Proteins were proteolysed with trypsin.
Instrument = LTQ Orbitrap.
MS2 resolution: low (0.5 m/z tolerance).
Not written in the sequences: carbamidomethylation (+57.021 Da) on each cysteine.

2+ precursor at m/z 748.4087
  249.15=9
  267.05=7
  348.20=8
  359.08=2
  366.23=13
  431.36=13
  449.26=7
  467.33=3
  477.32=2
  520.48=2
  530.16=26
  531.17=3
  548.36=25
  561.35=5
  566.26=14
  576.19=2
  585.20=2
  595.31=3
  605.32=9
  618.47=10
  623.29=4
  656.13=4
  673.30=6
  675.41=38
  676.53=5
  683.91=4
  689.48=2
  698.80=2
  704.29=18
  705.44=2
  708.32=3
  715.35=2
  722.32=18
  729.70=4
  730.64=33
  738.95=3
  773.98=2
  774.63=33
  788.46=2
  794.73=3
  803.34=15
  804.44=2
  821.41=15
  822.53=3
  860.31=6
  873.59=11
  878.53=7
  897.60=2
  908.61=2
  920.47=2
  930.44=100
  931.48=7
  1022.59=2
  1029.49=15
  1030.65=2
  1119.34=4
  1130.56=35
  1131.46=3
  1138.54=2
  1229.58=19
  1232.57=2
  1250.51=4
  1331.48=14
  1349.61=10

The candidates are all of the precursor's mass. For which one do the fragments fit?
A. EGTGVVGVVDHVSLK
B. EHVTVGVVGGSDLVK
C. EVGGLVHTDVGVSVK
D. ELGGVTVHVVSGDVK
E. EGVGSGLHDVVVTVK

(B)
Matched b and y ions per candidate: 8 for A, 22 for B, 7 for C, 6 for D and 4 for E.

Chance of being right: 99%
Peak assignments:
* 359.08 = y3
* 561.35 = y5
* 618.47 = y6
* 675.41 = y7
* 774.63 = y8
* 873.59 = y9
* 930.44 = y10
* 1029.49 = y11
* 1130.56 = y12
* 1229.58 = y13
* 683.91 = y14++
* 267.05 = b2
* 366.23 = b3
* 467.33 = b4
* 566.26 = b5
* 623.29 = b6
* 722.32 = b7
* 821.41 = b8
* 878.53 = b9
* 1022.59 = b11
* 1250.51 = b13
* 1349.61 = b14
* 249.15 = b2-H2O
* 348.20 = b3-H2O
* 449.26 = b4-H2O
* 548.36 = b5-H2O
* 605.32 = b6-H2O
* 704.29 = b7-H2O
* 803.34 = b8-H2O
* 860.31 = b9-H2O
* 1232.57 = b13-H2O
* 1331.48 = b14-H2O
* 595.31 = a6
* 676.53 = y7 iso1
* 705.44 = b7-H2O iso1
* 804.44 = b8-H2O iso1
* 822.53 = b8 iso1
* 931.48 = y10 iso1
* 1030.65 = y11 iso1
* 1131.46 = y12 iso1